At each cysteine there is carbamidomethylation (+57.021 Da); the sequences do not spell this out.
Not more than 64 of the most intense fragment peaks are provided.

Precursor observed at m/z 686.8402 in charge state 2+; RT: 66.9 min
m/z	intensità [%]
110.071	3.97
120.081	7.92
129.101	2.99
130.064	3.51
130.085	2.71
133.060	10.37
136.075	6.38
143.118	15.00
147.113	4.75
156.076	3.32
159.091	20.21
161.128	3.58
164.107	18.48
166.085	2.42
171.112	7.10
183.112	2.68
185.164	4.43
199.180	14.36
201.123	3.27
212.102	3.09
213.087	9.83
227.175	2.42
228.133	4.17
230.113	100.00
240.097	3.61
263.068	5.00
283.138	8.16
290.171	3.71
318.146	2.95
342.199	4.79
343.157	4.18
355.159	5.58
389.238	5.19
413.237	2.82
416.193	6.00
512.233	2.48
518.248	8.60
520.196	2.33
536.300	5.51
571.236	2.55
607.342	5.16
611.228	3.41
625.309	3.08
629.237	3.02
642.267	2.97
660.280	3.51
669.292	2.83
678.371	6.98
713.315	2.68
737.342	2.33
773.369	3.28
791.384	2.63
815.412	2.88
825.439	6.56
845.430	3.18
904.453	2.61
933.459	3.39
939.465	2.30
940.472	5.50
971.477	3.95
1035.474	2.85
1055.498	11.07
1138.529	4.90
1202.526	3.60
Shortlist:
- LIDAETTAAAWPN (confidence 0.99)
Molecular formula: C61H93N15O21
Mass error: -0.9 ppm
Matched intensity: 43%
Backbone bonds with an ion: 7 of 12
Organism: Homo sapiens
Residues whose order the peaks leave open: E5-A8
Explained peaks:
y2: 230.11
immonium W: 159.09
a2: 199.18
y1: 133.06
y2-NH3: 213.09
y3: 416.19
b3: 342.20
y2-H2O: 212.10
b6-H2O: 625.31
b8: 815.41
b4: 413.24
y7-NH3: 713.32
b2: 227.18
b10-H2O: 939.47

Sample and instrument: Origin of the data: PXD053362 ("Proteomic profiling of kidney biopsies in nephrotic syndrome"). The sample material stems from Homo sapiens. Kidney biopsies from children and adults with idiopathic nephrotic syndrome, classified as minimal change disease or focal segmental glomerulosclerosis across three age groups, were laser-microdissected into glomeruli and tubulointerstitium and analysed by label-free proteomics. The aim was to find proteomic patterns related to histological pattern and age. Sample details: material: laser-microdissected kidney biopsy tissue (FFPE); clinical group: idiopathic nephrotic syndrome. For digestion, trypsin was used. Acquisition: HCD on Orbitrap Exploris 480.